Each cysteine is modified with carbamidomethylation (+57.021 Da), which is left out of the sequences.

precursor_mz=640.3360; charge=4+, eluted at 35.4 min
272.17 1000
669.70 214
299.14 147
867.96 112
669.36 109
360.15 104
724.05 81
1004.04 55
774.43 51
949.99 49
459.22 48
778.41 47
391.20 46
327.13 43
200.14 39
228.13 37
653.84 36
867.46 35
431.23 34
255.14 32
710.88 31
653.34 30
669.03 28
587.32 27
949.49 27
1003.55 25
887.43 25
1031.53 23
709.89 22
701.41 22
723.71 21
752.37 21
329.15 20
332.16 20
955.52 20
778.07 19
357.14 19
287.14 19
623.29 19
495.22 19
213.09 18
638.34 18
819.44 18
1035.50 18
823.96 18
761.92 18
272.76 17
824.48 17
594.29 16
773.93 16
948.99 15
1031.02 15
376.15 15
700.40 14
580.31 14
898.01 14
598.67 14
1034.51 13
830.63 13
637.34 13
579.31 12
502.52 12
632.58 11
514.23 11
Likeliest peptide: NIYYPDFVKLFYPLNQRDPR
ID confidence: fairly confident, 90%
Formula: C122H176N30O31; Calculated mass: 2557.3118 Da; Precursor error: +1.2 ppm; Source protein: photosystem I (psaB, D9IXI4); Location: 881-900
Peak identities: 200.14 -> a2+ | 228.13 -> b2+ | 255.14 -> y2-NH3+ | 272.17 -> y2+ | 391.20 -> b3+ | 459.22 -> PDFV internal | 587.32 -> PDFVK internal | 653.34 -> y10++ | 653.84 -> y10++ iso1 | 669.03 -> y16+++ | 709.89 -> y11++ | 773.93 -> y12++

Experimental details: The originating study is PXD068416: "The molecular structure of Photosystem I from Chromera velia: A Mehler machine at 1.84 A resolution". The origin of the sample is Chromera velia. Protease for the digest: trypsin. Instrument of acquisition: timsTOF SCP.